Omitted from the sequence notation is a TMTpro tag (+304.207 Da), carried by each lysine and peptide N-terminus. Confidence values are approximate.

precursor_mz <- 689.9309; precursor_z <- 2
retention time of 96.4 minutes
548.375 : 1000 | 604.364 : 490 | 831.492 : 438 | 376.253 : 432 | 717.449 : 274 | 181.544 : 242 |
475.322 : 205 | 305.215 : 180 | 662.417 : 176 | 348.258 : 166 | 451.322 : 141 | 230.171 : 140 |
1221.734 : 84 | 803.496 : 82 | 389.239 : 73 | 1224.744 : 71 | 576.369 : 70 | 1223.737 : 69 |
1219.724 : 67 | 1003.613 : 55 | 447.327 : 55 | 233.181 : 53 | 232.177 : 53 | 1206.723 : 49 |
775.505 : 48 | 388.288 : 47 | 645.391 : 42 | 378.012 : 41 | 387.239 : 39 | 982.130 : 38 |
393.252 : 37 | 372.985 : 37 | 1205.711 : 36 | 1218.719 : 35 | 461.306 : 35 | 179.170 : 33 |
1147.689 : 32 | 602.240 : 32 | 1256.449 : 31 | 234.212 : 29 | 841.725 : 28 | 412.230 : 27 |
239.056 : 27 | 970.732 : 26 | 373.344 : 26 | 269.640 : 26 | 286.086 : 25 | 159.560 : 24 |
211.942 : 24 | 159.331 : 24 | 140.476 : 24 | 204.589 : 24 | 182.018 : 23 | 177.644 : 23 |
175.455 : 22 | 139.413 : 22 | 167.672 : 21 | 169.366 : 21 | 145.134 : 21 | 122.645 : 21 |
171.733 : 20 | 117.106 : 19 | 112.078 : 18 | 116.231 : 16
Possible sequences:
1. AVELNPK	secure
Molecular formula: C50[13C]14H109N11[15N]4O17; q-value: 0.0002; Precursor neutral mass: 1377.847 Da; Residues the ladder does not order: none
Peak annotations:
ion	m/z
tag ion	305.215
a1	348.258
b1	376.253
a2	447.327
y1	451.322
b2	475.322
y2	548.375
a3	576.369
b3	604.364
y3-NH3	645.391
y3	662.417
b4	717.449
y4	775.505
a5	803.496
b5	831.492
y6	1003.613

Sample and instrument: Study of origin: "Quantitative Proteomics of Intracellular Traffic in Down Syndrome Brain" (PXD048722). The origin of the sample is Mus musculus. The sample: strain: Ts65Dn x B6C3F1 offspring; material: cerebral cortex synaptic fraction; extract: Triton-insoluble synaptic fraction. Protease for the digest: trypsin. The mass spectrometer used for acquisition was Orbitrap Fusion.